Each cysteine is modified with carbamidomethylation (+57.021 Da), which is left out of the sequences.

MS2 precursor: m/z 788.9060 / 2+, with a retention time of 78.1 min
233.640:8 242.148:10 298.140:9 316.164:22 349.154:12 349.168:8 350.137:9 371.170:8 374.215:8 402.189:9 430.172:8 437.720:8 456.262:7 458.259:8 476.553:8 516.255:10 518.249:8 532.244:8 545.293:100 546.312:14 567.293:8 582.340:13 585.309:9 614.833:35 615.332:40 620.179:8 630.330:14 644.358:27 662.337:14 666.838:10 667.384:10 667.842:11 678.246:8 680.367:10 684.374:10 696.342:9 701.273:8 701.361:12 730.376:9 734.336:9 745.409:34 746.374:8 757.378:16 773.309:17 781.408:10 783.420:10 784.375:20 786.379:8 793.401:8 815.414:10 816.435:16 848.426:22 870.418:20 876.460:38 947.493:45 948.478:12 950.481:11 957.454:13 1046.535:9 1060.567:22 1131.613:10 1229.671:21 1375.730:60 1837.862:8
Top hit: SNFPALAMTVPEATK
Reliability: very strong
Formula: C70H113N17O22S; Calculated mass: 1575.7967 Da; Backbone bonds with an ion: 9 of 14; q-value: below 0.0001; Organism: Schizosaccharomyces pombe
Fragment annotation: 545.293 y5, 1375.730 y13, 947.493 y9, 615.332 y12(2+) M+1, 876.460 y8, 614.833 y12(2+), 745.409 y7, 644.358 y6, 1060.567 y10, 316.164 internal FPA, 630.330 b6, 701.361 b7, 349.154 b3, 1131.613 y11, 298.140 internal PEA, 585.309 internal PALAMT

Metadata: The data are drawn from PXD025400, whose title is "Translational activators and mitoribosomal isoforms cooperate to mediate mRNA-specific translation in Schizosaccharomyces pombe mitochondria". Sample: Schizosaccharomyces pombe 927. Sample details: material: mitochondria; extract: anti-cMyc immunoprecipitate. Proteins were cut into peptides with trypsin. These spectra were measured on timsTOF Pro.